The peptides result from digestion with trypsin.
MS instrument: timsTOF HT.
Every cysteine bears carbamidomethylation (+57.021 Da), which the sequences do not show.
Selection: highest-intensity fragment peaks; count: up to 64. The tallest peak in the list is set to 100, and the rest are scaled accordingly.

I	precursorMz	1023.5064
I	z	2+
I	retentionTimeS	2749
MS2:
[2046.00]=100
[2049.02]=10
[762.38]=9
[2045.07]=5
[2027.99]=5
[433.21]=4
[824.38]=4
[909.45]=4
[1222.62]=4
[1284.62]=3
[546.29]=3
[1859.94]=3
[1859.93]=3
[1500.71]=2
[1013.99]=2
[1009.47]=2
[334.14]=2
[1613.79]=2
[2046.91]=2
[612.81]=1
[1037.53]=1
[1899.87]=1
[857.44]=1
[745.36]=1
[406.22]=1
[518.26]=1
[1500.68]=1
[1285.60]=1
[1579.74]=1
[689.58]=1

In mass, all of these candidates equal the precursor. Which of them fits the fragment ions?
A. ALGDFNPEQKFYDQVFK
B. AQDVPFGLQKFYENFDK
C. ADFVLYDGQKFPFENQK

Which one? C, ADFVLYDGQKFPFENQK.

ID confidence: 99%
Annotation:
- b3, 334.14
- b4, 433.21
- y4, 518.26
- b5, 546.29
- y6-NH3, 745.36
- y6, 762.38
- b7, 824.38
- y7, 909.45
- b9, 1009.47
- y8, 1037.53
- y10, 1222.62
- b11, 1284.62
- y12, 1500.71
- y13, 1613.79
- y15, 1859.93
- b16, 1899.87
- parent, 2046.00